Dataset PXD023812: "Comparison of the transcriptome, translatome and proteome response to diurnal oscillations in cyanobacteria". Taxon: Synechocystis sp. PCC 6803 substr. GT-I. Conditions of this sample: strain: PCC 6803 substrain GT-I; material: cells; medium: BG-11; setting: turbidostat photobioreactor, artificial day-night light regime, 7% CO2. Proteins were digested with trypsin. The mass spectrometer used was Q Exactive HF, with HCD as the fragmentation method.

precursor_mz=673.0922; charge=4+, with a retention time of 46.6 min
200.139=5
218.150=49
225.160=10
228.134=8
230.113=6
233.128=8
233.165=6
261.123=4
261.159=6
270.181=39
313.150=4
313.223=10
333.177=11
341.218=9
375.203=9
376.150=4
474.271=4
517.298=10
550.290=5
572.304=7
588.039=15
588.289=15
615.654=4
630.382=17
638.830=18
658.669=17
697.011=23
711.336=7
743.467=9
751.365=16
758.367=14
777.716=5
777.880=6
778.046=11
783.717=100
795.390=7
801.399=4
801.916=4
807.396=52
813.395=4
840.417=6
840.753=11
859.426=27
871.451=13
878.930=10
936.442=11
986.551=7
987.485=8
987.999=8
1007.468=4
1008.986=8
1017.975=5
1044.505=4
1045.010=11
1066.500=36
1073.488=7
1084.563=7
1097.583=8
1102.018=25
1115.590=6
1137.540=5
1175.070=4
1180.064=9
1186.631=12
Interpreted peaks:
  218.150 y2 +AK
  333.177 y3 +D
  795.390 y7
  1007.468 y9 +PD
  638.830 y11²⁺ +LR
  615.654 y16³⁺
  658.669 y17³⁺ +E
  1045.010 y18²⁺ +N[Deamidated]
  697.011 y18³⁺
  751.365 y19³⁺ +Y
  1175.070 y20²⁺ +P
  783.717 y20³⁺
  807.396 y21³⁺ +A
  840.417 y22³⁺ +V
  859.426 y23³⁺ +G
  270.181 b3 +LGV
  341.218 b4 +A
  200.139 y2-H2O
  313.223 a4
  228.134 int(GVA)
  233.128 int(PY-CO)
  261.123 int(PY)
  376.150 int(PYN[Deamidated])
  840.753 y22³⁺ iso1
Top candidate: LGVAPYN[Deamidated]ESRPVELRPDFSLDDAK, medium, 80%
Precursor neutral mass: 2688.340 Da